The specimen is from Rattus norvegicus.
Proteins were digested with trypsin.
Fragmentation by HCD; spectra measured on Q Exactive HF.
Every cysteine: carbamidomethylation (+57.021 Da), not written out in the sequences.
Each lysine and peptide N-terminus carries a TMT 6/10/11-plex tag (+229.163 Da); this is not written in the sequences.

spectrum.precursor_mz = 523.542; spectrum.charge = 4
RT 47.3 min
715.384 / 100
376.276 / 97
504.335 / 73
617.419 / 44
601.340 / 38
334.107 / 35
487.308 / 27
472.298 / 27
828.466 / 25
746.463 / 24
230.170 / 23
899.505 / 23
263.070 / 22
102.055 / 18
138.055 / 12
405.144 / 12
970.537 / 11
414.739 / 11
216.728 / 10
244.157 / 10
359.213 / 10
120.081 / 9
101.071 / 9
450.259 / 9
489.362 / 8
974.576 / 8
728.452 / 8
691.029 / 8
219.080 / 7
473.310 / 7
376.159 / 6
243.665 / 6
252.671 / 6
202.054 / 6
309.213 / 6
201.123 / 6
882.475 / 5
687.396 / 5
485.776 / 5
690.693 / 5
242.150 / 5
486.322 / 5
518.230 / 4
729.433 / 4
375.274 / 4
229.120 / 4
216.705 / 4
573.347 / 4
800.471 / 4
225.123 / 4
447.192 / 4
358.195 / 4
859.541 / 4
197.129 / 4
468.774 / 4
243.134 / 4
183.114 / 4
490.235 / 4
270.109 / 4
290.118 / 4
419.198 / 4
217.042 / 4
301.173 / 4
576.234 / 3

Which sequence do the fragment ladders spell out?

The precursor at m/z 523.542, charge 4+, has a neutral mass of 2090.139 Da.

Take water plus a proton (19.018) as the start and read the y series from the C-terminus:
y1 376.276: +357.258 = K(+229.16)
y2 504.335: +128.059 = Q
y3 617.419: +113.084 = L/I
y4 746.463: +129.044 = E
y5 859.541: +113.078 = L/I
y6 974.576: +115.035 = D
Delta mass, final y ion to intact peptide (MH+): 1116.57 = a stretch that the mass alone does not identify

b ladder, starting at 1.007 for a proton, read from the N-terminus:
b1 359.213: +358.206 = E with the terminal +229.16
b2 472.298: +113.085 = L/I
b3 601.340: +129.042 = E
b4 715.384: +114.044 = N
b5 828.466: +113.082 = L/I
b6 899.505: +71.039 = A
b7 970.537: +71.032 = A

Joining the ladders at b 970.537 and y 974.576: 147.04 = M(+15.99)

The peptide in the match is ELENLAAM[Oxidation]DLELQK, at 2090.134 Da by calculation. These steps cannot tell L from I.

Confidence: 99%
Marked peaks:
y1	376.28
y2	504.34
y2(2+)	252.67
y3	617.42
y3(2+)	309.21
y4	746.46
y5	859.54
y6	974.58
b1	359.21
b2	472.30
b3	601.34
b4	715.38
b5	828.47
b6	899.51
b7	970.54
y2-18	486.32
y2-17	487.31
y2-17(2+)	244.16
y4-18	728.45
y4-17	729.43
b6-17	882.48
a3	573.35
a5	800.47
int DL-28	201.12
int AM[Oxidation]	219.08
int LE-18	225.12
int DL	229.12
int LQ	242.15
int LE	243.13
int M[Oxidation]D	263.07
int AAM[Oxidation]	290.12
int AM[Oxidation]D	334.11
int AAM[Oxidation]D	405.14
int AM[Oxidation]DL	447.19
imm Q	101.07
imm E	102.06
cleaved tag	230.17